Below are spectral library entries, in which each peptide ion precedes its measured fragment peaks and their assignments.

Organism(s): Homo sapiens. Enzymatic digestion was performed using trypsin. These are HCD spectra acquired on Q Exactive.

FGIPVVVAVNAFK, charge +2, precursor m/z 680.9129
94.164	5	?
99.875	2	?
101.071	2	?
106.163	2	?
110.073	4	?
115.954	4	?
120.082	18	imm(F)
129.104	5	y1-H2O
130.086	3	y1-NH3
136.077	5	?
147.113	5	y1
169.101	2	?
169.135	81	int PV-CO
169.169	3	?
171.118	2	?
171.151	5	?
175.120	3	?
177.104	3	a2
186.091	2	int NA
187.147	7	?
188.148	2	?
197.131	83	int PV
201.128	2	?
205.099	26	b2
215.144	4	?
217.139	2	?
239.103	2	?
270.184	2	int VVA
273.166	4	?
285.157	3	int AVN
290.190	3	a3
294.184	8	y2
296.200	34	int PVV
300.949	3	?
318.187	7	b3
333.167	2	?
356.201	7	?
365.223	3	y3
367.261	6	?
372.231	2	?
373.227	3	?
395.268	12	int PVVV
401.222	4	?
455.268	3	?
462.243	4	y4-NH3
466.309	14	int PVVVA
479.270	16	y4
500.295	3	?
522.324	37	y10^2+
522.820	17	?
554.341	2	?
565.379	5	int PVVVAV
578.338	16	y5
602.330	3	?
649.374	36	y6
651.388	4	?
748.444	53	y7
847.514	100	y8
849.494	4	?
946.578	23	y9
1043.637	84	y10
Confidence in the match: confident, 99%

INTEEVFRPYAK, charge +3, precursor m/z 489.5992
102.056	36	imm(E)
110.073	63	?
115.089	17	?
120.082	100	imm(F)
129.103	56	y1-H2O
130.088	30	y1-NH3
136.077	57	imm(Y)
147.115	62	y1
159.079	20	?
159.115	52	?
175.121	49	?
183.116	30	?
185.058	19	?
187.110	23	?
197.131	15	?
201.125	34	y2-NH3
203.069	15	?
203.106	14	?
215.142	27	?
216.101	16	?
218.152	14	y2
228.138	18	b2
229.122	17	?
231.104	19	?
235.121	22	?
246.160	18	?
254.153	17	?
255.153	31	?
262.123	19	?
289.166	31	?
324.149	26	?
388.237	48	?
409.214	20	?
419.003	15	?
419.226	17	?
420.224	14	?
432.267	18	?
437.234	24	?
438.246	19	?
443.125	19	?
472.264	15	?
480.753	16	?
501.321	19	?
550.319	16	?
574.283	16	?
588.355	40	?
620.336	29	y10^2+
645.333	19	?
646.349	15	?
662.378	23	?
668.342	16	y11-H2O^2+
668.840	32	y11-NH3^2+
677.351	30	y11^2+
751.408	18	?
781.439	33	y6
782.421	18	?
791.420	45	?
793.397	15	?
866.446	22	?
880.508	26	y7
892.397	23	?
1009.552	31	y8
1010.570	16	?
1138.607	13	y9
Confidence in the match: confident, 99%

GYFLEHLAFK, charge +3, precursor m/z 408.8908
86.097	61	imm(L/I)
102.209	3	?
110.072	14	imm(H)
120.082	100	imm(F)
129.104	16	y1-H2O
130.087	15	y1-NH3
136.077	87	imm(Y)
147.115	21	y1
150.027	3	?
156.081	3	?
175.122	4	?
191.121	4	?
193.099	95	a2
193.137	6	?
215.140	6	?
221.096	10	b2
233.167	30	int FL-CO
235.112	7	?
243.134	3	?
249.098	3	?
251.153	4	int HL
261.162	9	int FL
267.112	7	int EH
294.184	12	y2
300.935	5	?
308.184	8	y5^2+
322.189	4	int HLA
362.193	4	?
363.706	5	y6-H2O^2+
365.223	9	y3
372.710	4	y6^2+
380.194	12	int LEH
429.253	10	y7^2+
451.231	6	?
478.309	7	y4
502.791	14	y8^2+
598.314	5	?
615.367	10	y5
616.359	7	?
711.392	5	?
744.408	21	y6
857.493	7	y7
Confidence in the match: confident, 99%